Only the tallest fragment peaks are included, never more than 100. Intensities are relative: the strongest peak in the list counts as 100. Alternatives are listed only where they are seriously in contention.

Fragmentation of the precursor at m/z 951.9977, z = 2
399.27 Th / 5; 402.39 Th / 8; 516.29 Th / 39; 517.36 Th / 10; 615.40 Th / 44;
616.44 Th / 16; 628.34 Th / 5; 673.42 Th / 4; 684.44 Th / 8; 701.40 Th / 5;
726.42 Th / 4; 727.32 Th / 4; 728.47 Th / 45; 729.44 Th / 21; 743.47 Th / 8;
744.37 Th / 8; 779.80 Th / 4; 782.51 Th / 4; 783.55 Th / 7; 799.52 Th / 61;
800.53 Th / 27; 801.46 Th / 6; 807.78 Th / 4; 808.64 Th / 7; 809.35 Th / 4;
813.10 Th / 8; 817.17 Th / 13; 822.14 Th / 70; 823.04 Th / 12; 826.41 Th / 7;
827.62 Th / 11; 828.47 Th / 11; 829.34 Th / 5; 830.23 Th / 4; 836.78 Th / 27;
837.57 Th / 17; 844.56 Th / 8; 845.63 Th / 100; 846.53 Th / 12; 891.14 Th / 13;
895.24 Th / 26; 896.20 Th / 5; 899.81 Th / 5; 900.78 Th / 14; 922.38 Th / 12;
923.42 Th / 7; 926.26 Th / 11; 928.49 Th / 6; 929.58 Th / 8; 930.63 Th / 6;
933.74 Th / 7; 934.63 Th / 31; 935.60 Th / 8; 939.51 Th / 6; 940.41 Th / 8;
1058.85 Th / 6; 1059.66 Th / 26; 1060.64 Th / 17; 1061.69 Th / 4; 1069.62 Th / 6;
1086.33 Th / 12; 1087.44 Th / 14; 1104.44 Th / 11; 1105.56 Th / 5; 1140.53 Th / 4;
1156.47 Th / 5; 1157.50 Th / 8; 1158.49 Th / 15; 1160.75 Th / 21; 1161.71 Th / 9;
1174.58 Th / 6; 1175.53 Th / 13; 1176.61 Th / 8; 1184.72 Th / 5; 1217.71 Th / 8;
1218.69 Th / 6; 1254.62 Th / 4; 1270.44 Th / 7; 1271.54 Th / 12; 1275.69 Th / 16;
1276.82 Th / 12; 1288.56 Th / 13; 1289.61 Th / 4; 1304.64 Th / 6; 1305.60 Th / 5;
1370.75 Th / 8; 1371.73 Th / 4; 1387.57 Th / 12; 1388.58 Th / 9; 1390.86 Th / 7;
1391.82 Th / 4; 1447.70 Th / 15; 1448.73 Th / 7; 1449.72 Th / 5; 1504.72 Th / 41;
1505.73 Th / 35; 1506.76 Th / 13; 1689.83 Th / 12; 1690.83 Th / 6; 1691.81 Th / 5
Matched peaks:
y4	402.39
y5 +N	516.29
y6 +V	615.40
y7 +L	728.47
y8 +A	799.52
y10 +LF	1059.66
y11 +T	1160.75
y12 +D	1275.69
y13 +D	1390.86
y14 +G	1447.70
y15 +G	1504.72
y16++ +Q	817.17
y17 +G	1689.83
y17++	845.63
y18++ +V	895.24
b4	399.27
b7 +GGD	628.34
b11	1104.44
b12 +A	1175.53
b13 +L	1288.56
b14 +V	1387.57
y8-NH3	782.51
y9-NH3	929.58
b9-H2O	826.41
b10-H2O	939.51
b10-NH3	940.41
b11-NH3	1087.44
b12-H2O	1157.50
b12-NH3	1158.49
b13-NH3	1271.54
y5 M+1	517.36
y6 M+1	616.44
y7 M+1	729.44
y8 M+1	800.53
y9-NH3 M+1	930.63
y10 M+1	1060.64
b11 M+1	1105.56
y11 M+1	1161.71
b12 M+1	1176.61
y12 M+1	1276.82
b13 M+1	1289.61
b14 M+1	1388.58
y13 M+1	1391.82
y14 M+1	1448.73
y15 M+1	1505.73
y17 M+1	1690.83
Putative peptide: NVGQGGDDTLFALVNGVVK
Conf.: 0.99
Other candidates: none in contention
Calculated mass: 1901.9847 Da
Intensity explained: 62%
Measured neutral mass: 1901.981 Da

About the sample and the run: Protein cleavage by trypsin. Instrument used: LTQ Orbitrap Velos. Fragmentation used: CID. Fragment tolerance: 0.5 m/z.